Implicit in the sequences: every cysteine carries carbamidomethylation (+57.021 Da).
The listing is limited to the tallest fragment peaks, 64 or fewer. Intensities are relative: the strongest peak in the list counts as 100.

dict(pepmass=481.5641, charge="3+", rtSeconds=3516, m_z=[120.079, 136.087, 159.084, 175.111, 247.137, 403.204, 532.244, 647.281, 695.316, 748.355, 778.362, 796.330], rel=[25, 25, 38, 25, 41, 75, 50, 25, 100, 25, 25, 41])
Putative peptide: FVDVWTYEMPR
Match probability: 0.90
Mods: none
Formula: C68H95N15O18S
Monoisotopic mass: 1441.6700 Da
Matched intensity: 61%
Order not fixed by the main ion series: F1-T6, M9-R11
What each peak is:
imm(F) 120.079
y3 403.204
y4 532.244
y5 695.316
b6 748.355
y6-H2O 778.362

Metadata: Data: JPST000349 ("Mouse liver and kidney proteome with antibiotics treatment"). Material from Mus musculus was analysed. The peptides result from digestion with trypsin. The measurements were made on TripleTOF 5600.